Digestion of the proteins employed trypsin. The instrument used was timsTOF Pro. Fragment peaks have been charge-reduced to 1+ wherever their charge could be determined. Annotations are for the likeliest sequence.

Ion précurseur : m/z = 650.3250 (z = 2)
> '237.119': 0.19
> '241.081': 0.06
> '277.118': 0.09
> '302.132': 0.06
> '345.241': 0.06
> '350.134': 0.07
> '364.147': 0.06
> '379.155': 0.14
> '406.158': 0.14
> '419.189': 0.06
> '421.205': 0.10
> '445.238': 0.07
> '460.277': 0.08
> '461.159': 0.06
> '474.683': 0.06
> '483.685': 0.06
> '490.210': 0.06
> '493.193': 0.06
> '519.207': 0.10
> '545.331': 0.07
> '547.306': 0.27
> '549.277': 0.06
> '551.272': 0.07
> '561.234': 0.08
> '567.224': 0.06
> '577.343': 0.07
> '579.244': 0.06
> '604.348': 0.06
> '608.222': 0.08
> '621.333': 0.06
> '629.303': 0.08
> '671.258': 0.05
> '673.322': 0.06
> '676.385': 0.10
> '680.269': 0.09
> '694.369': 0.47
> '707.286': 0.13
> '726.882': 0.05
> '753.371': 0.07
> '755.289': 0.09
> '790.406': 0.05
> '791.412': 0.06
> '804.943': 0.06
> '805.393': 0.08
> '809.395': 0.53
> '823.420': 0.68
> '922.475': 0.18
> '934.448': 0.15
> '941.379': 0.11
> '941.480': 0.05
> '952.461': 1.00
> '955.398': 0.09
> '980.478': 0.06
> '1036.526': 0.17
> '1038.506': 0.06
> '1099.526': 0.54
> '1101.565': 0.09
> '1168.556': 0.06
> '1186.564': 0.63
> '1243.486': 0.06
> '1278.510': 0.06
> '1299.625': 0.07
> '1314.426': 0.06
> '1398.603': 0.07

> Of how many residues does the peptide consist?
Length: 11 residues.

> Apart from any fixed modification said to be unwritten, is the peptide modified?
No.

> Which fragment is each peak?
internal FE at 277.118; internal SDV at 302.132; internal FSD at 350.134; internal SFE at 364.147; internal FEE at 406.158; y4 at 460.277; internal SFEE at 493.193; y5 at 547.306; y6 at 694.369; y7-H2O at 805.393; y7 at 823.420; y8-H2O at 934.448; y8 at 952.461; b8 at 955.398; y9 at 1099.526; y10-H2O at 1168.556; y10 at 1186.564

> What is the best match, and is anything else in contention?
ISFEEFSDVVK
Probability correct: 0.99

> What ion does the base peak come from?
The signal at m/z 952.461 corresponds to y8, namely the last 8 residues (EEFSDVVK), charge 1+.

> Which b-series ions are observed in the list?
b8.